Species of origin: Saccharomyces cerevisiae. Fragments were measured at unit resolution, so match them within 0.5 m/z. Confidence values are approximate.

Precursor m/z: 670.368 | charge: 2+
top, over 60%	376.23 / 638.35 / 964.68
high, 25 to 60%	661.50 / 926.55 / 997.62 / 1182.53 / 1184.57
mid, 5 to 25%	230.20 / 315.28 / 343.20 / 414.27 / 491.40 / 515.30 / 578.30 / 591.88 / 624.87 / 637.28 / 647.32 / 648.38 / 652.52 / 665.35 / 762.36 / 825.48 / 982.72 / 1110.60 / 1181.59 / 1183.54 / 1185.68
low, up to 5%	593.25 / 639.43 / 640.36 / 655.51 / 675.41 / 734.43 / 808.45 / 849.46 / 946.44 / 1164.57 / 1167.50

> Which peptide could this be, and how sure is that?
1. (tmt)-LATC(cam)SSDK(tmt) - firm

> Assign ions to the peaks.
376.23 (y1) | 491.40 (y2) | 578.30 (y3) | 665.35 (y4) | 825.48 (y5) | 926.55 (y6) | 997.62 (y7) | 343.20 (b1) | 414.27 (b2) | 515.30 (b3) | 675.41 (b4) | 762.36 (b5) | 849.46 (b6) | 648.38 (y4-NH3) | 808.45 (y5-NH3) | 946.44 (b7-H2O) | 315.28 (a1) | 734.43 (a5) | 661.50 (prec-H2O 2+)

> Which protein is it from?
Protein transport protein SEC13 (SEC13, Q04491), residues 24 to 31.

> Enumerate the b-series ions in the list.
b1, b2, b3, b4, b5 and b6.

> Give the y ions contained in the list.
y1, y2, y3, y4, y5, y6 and y7.

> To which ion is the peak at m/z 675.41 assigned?
That peak, m/z 675.41, is b4: the first 4 residues (LATC), charge 1+.